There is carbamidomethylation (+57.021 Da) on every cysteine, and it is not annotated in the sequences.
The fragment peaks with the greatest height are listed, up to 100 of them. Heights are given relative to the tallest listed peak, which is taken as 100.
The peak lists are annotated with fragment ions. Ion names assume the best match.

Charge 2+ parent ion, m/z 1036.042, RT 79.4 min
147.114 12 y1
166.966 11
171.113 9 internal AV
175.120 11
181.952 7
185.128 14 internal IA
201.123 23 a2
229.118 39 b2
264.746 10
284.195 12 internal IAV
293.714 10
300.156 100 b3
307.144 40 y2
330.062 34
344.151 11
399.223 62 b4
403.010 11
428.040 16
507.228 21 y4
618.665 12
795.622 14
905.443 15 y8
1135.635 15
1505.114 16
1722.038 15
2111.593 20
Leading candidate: DIAVLVAENVAAADVLAECK (good, 90%)
Mods: only the fixed ones
Elemental formula: C89H151N23O31S
Monoisotopic mass: 2070.0667 Da
Cleavages seen: 7 of 19
Precursor neutral mass: 2070.069 Da
Stretches of unproven order: D1-I2, L5-A12, A13-L16, A17-E18

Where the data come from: The protease here was trypsin.